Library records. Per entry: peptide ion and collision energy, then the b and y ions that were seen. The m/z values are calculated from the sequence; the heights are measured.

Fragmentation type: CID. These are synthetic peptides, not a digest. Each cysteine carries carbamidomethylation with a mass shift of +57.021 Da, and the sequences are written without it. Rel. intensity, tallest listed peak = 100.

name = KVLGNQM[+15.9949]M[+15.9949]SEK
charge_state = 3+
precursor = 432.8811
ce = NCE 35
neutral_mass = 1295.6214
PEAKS
535.236,100 [y9++];
510.223,98 [y4];
478.694,98 [y8++];
393.162,90 [y6++];
575.765,85 [b10++];
394.210,79 [b7++];
341.255,68 [b3];
584.770,54 [y10++];
657.258,42 [y5];
320.692,36 [b6++];
511.244,33 [b9++];
512.319,33 [b5];
640.378,31 [b6];
398.276,30 [b4];
363.187,29 [y3];
329.133,26 [y5++];
147.113,22 [y1];
228.171,17 [b2];
276.155,15 [y2];
450.184,14 [y7++];
467.728,12 [b8++];
256.663,8 [b5++];
255.615,7 [y4++];
787.413,5 [b7];
171.131,4 [b3++];
785.317,3 [y6];
182.097,1 [y3++];
1021.481,1 [b9];
934.448,1 [b8]

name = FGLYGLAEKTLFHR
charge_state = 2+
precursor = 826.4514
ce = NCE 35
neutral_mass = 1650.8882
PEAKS
1001.553,100 [y8];
673.378,61 [y5];
801.473,59 [y6];
1171.658,53 [y10];
930.516,51 [y7];
667.864,46 [y11++];
1477.784,32 [b13];
586.333,29 [y10++];
459.246,26 [y3];
724.406,25 [y12++];
1080.572,24 [b10];
1114.637,23 [y9];
572.330,23 [y4];
739.396,16 [b13++];
979.525,15 [b9];
851.430,15 [b8];
1334.722,14 [y11];
722.387,12 [b7];
1193.656,12 [b11];
670.866,11 [b12++];
651.350,11 [b6];
1340.725,11 [b12];
501.280,8 [y8++];
312.178,8 [y2];
465.761,8 [y7++];
538.266,6 [b5];
318.181,6 [b3];
597.332,5 [b11++];
1504.827,5 [y13];
481.245,3 [b4];
1447.806,1 [y12];
490.266,1 [b9++]

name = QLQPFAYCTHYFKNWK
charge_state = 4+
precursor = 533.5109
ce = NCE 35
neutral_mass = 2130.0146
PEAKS
587.945,100 [y13+++];
759.353,82 [y11++];
723.835,53 [y10++];
705.319,53 [b11++];
482.892,23 [y10+++];
642.303,23 [y9++];
506.571,14 [y11+++];
881.414,7 [y13++];
562.270,7 [b13+++];
562.288,7 [y8++];
668.326,6 [y15+++];
630.631,5 [y14+++];
685.367,4 [b6];
467.261,4 [b4];
428.538,3 [y9+++];
555.594,3 [y12+++];
511.764,3 [y7++];
832.888,2 [y12++];
614.330,2 [b5];
242.150,2 [b2];
224.121,2 [y3++];
370.208,2 [b3];
662.310,1 [b15+++];
575.330,1 [y4];
443.235,1 [y6++];
447.235,1 [y3];
848.430,1 [b7];
333.192,1 [y2];
623.787,1 [b10++];
722.398,1 [y5];
600.284,1 [b14+++];
885.462,1 [y6];
241.471,1 [y5+++];
1022.521,1 [y7];
288.169,1 [y4++];
375.194,1 [y8+++];
295.825,1 [y6+++];
341.512,1 [y7+++];
1123.568,1 [y8];
1008.461,1 [b8]

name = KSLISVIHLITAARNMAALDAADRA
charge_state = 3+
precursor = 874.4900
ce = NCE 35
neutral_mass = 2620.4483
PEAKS
1090.584,100 [y21++];
997.534,53 [y19++];
940.992,50 [y18++];
815.920,36 [y16++];
1203.668,34 [y23++];
1147.126,30 [y22++];
1060.106,29 [b20++];
802.405,26 [y8];
1047.068,25 [y20++];
503.257,23 [y5];
759.378,17 [y15++];
1247.184,16 [y24++];
741.487,13 [b7];
1002.593,10 [b19++];
1188.657,9 [b23++];
752.472,9 [b14++];
708.854,8 [y14++];
731.368,7 [y7];
809.494,7 [b15++];
628.403,6 [b6];
1104.714,5 [b10];
673.336,5 [y13++];
1205.762,5 [b11];
618.284,5 [y6];
442.302,5 [b4];
674.422,4 [b13++];
371.247,4 [b7++];
991.630,4 [b9];
1118.526,4 [y11];
1266.708,4 [b24++];
1004.483,4 [y10];
1276.799,3 [b12];
603.384,3 [b11++];
432.220,3 [y4];
502.745,3 [y10++];
910.532,3 [b17++];
637.817,3 [y12++];
529.334,3 [b5];
1345.664,3 [y13];
496.319,2 [b9++];
1095.625,2 [b21++];
1416.701,2 [y14];
437.225,1 [y9++];
246.156,1 [y2];
1503.937,1 [b14];
1347.836,1 [b13];
361.183,1 [y3];
1274.627,1 [y12];
329.218,1 [b3];
875.014,1 [b16++];
878.546,1 [b8];
252.132,1 [y5++];
1749.020,1 [b16];
265.171,1 [b5++];
1630.833,1 [y16];
1517.749,1 [y15];
872.462,1 [y17++]

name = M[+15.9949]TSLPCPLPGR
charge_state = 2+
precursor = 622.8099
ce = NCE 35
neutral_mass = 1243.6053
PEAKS
796.413,100 [y7];
329.193,30 [y3];
916.427,22 [b8];
539.330,17 [y5];
249.090,12 [b2];
449.206,11 [b4];
909.497,9 [y8];
996.530,8 [y9];
706.290,7 [b6];
398.710,5 [y7++];
336.122,3 [b3];
699.361,2 [y6];
455.252,1 [y8++];
1013.479,1 [b9];
442.277,1 [y4];
232.140,1 [y2];
1070.501,1 [b10];
546.259,1 [b5];
1097.577,1 [y10];
803.343,1 [b7];
498.768,1 [y9++];
175.119,1 [y1];
350.184,1 [y6++];
549.292,1 [y10++];
270.169,1 [y5++]

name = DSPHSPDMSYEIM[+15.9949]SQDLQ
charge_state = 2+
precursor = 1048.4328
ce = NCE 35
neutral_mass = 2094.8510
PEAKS
975.398,100 [b17++];
918.856,47 [b16++];
947.403,30 [y16++];
1359.552,28 [b12];
1246.468,20 [b11];
1506.588,17 [b13];
990.919,14 [y17++];
1360.576,11 [y11];
737.313,11 [y6];
1117.426,9 [b10];
850.398,9 [y7];
867.330,8 [b8];
1229.535,8 [y10];
954.362,7 [b9];
1721.678,5 [b15];
590.278,5 [y5];
736.290,5 [b7];
1836.705,5 [b16];
861.343,5 [b15++];
1593.620,4 [b14];
979.440,4 [y8];
1142.503,4 [y9];
1572.656,4 [y13];
524.210,3 [b5];
1659.688,2 [y14];
753.797,2 [b13++];
1949.789,2 [b17];
503.246,2 [y4];
437.178,2 [b4];
375.187,1 [y3];
621.263,1 [b6];
797.313,1 [b14++];
680.280,1 [b12++];
559.216,1 [b10++];
1475.603,1 [y12];
623.738,1 [b11++];
300.119,1 [b3]

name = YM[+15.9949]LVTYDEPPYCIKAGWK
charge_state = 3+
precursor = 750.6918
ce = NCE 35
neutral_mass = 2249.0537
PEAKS
970.485,100 [y16++];
864.409,65 [y14++];
913.943,51 [y15++];
732.353,31 [y12++];
610.318,27 [y10++];
674.840,21 [y11++];
424.190,16 [b3];
311.106,16 [b2];
813.885,14 [y13++];
702.430,12 [y6];
523.258,9 [b4];
959.442,7 [b16++];
1031.439,6 [b8];
862.460,6 [y7];
1052.481,5 [b17++];
1219.629,5 [y10];
624.306,5 [b5];
787.370,5 [b6];
1044.002,4 [y17++];
902.396,4 [b7];
895.412,4 [b14++];
589.346,4 [y5];
461.251,3 [y4];
561.792,3 [y9++];
1122.576,3 [y9];
390.214,3 [y3];
1025.524,3 [y8];
231.129,2 [y4++];
1128.492,2 [b9];
295.176,1 [y5++];
930.931,1 [b15++];
1225.545,1 [b10];
333.192,1 [y2];
513.266,1 [y8++];
1348.672,1 [y11]

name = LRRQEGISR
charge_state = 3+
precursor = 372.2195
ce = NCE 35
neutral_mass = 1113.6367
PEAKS
432.257,100 [y4];
262.151,48 [y2];
342.201,38 [b5++];
470.770,36 [b8++];
423.233,30 [y7++];
175.119,29 [y1];
213.650,28 [b3++];
501.284,26 [y8++];
561.299,21 [y5];
426.294,11 [b3];
689.358,10 [y6];
270.192,10 [b2];
216.632,6 [y4++];
345.182,3 [y6++];
375.235,2 [y3];
188.121,1 [y3++];
554.352,1 [b4]

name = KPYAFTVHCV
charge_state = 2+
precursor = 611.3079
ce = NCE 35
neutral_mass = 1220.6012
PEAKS
552.768,100 [b9++];
944.499,44 [b8];
547.260,32 [y9++];
1093.514,27 [y9];
415.176,26 [y3];
278.117,25 [y2];
807.440,23 [b7];
472.753,21 [b8++];
996.461,17 [y8];
833.397,14 [y7];
762.360,11 [y6];
226.155,9 [b2];
460.255,6 [b4];
514.244,6 [y4];
708.372,4 [b6];
389.218,3 [b3];
417.202,2 [y7++];
615.292,1 [y5];
607.324,1 [b5];
404.224,1 [b7++];
1104.530,1 [b9];
308.150,1 [y5++];
304.166,1 [b5++]

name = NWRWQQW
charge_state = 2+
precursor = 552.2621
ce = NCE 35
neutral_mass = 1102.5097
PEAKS
899.427,100 [b6];
771.369,85 [b5];
450.217,60 [b6++];
803.395,52 [y5];
457.231,34 [b3];
205.097,32 [y1];
333.156,31 [y2];
643.310,20 [b4];
647.294,19 [y4];
301.130,17 [b2];
495.241,14 [y6++];
386.188,5 [b5++];
989.474,1 [y6];
322.159,1 [b4++];
402.201,1 [y5++]